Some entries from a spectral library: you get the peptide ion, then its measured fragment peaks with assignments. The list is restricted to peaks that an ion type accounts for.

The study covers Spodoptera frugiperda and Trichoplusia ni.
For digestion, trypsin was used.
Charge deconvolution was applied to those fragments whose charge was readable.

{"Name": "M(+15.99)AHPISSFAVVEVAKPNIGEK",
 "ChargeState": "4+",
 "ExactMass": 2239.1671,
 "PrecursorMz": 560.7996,
 "mz": [120.081, 129.102, 130.087, 147.112, 171.112, 173.128, 183.113, 199.143, 200.139, 201.123, 207.113, 228.136, 229.118, 235.108, 328.187, 356.140, 428.752, 533.796, 542.810, 653.305, 657.356, 722.330, 740.343, 750.937, 785.453, 856.486, 869.385, 887.410, 955.561, 958.443, 1057.520, 1084.596, 1183.672, 1282.732, 1353.771],
 "intensity": [53, 28, 6, 9, 9, 6, 5, 8, 9, 19, 7, 6, 21, 27, 8, 19, 9, 19, 35, 8, 83, 34, 39, 7, 17, 37, 6, 59, 35, 69, 8, 10, 100, 48, 30],
 "ann": ["immonium F", "y1-H2O", "y1-NH3", "y1", "int AV", "int IS-CO", "int IS-H2O", "int VV", "int AK", "int IS", "int SF-CO", "int NI", "int VE", "int SF", "int VVE", "b3", "y8 2+", "y10-H2O 2+", "y10 2+", "b6", "y6", "b7-H2O", "b7", "y14 2+", "y7", "y8", "b8-H2O", "b8", "y9", "b9", "b10", "y10", "y11", "y12", "y13"]}
P(correct): 99%

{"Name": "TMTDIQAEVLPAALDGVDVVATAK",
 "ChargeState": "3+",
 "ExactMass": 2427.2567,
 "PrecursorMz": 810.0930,
 "mz": [141.102, 157.097, 169.097, 205.101, 233.096, 240.135, 300.155, 319.199, 353.220, 390.240, 468.248, 489.307, 588.373, 672.309, 703.398, 761.346, 859.488, 872.380, 890.393, 971.452, 974.519, 989.465, 1084.546, 1087.608, 1102.539, 1158.641, 1326.738],
 "intensity": [8, 8, 34, 25, 8, 30, 6, 7, 8, 18, 28, 12, 8, 6, 36, 10, 63, 9, 26, 11, 100, 32, 8, 19, 8, 41, 82],
 "ann": ["int PA-CO", "int GV", "int PA", "a2", "b2", "int PAA", "int AEV", "y3", "int LPAA", "y4", "int PAALD", "y5", "y6", "b6-H2O", "y7", "b7", "y9", "b8-H2O", "b8", "b9-H2O", "y10", "b9", "b10-H2O", "y11", "b10", "y12", "y14"]}
P(correct): 99%

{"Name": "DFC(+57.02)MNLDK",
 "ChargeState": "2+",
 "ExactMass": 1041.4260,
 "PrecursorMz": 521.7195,
 "mz": [120.081, 129.103, 130.087, 133.043, 147.113, 200.140, 228.135, 235.108, 244.130, 245.092, 246.092, 262.142, 263.103, 264.083, 292.079, 308.106, 343.162, 359.176, 375.224, 381.667, 406.122, 423.134, 472.241, 474.199, 489.267, 519.207, 603.282, 620.308, 762.326, 763.314, 780.339, 927.409],
 "intensity": [13, 4, 3, 16, 7, 2, 3, 100, 2, 3, 5, 15, 9, 4, 7, 3, 3, 2, 10, 1, 19, 8, 4, 3, 21, 6, 2, 41, 2, 11, 100, 4],
 "ann": ["immonium F", "y1-H2O", "y1-NH3", "immonium C(cam)", "y1", "int NL-CO", "int NL", "a2", "y2-H2O", "b2-H2O", "int MN", "y2", "b2", "int C(+57.02)M-CO", "int C(+57.02)M", "int FC(+57.02)", "int NLD", "int MNL", "y3", "y6-H2O 2+", "int C(+57.02)MN", "b3", "y4-NH3", "int MNLD", "y4", "int C(+57.02)MNL", "y5-NH3", "y5", "y6-H2O", "y6-NH3", "y6", "y7"]}
P(correct): 99%

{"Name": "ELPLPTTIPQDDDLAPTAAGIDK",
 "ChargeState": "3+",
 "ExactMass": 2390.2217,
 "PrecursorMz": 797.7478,
 "mz": [171.113, 183.150, 199.108, 211.144, 215.139, 226.119, 243.134, 262.140, 270.146, 282.145, 300.156, 322.175, 340.186, 341.146, 398.205, 409.247, 413.239, 432.247, 453.274, 456.174, 503.284, 510.294, 511.288, 571.199, 574.321, 623.376, 675.368, 684.285, 734.410, 752.422, 754.414, 772.421, 837.511, 843.458, 847.494, 865.507, 956.539, 1071.564, 1186.602, 1301.622, 1435.697, 1526.735],
 "intensity": [2, 5, 3, 4, 7, 8, 4, 5, 2, 9, 5, 5, 8, 6, 3, 2, 6, 9, 3, 8, 9, 3, 5, 30, 10, 8, 10, 5, 4, 7, 3, 100, 4, 26, 7, 16, 7, 5, 4, 10, 5, 33],
 "ann": ["int GI", "int LP-CO", "int PT", "int LP", "a2", "int PQ", "b2", "y2", "int APT", "int PTT-H2O", "int PTT", "b3-H2O", "b3", "int PQD", "int PTAAG", "int PLPT", "int LPTT", "y4", "b4", "int PQDD", "y5", "int PLPTT", "int PTAAGI", "int PQDDD", "y6", "int PLPTTI", "y7", "int PQDDDL", "b7-H2O", "b7", "y8-H2O", "y8", "a8", "y9", "b8-H2O", "b8", "y10", "y11", "y12", "y13", "b13", "y15"]}
P(correct): 99%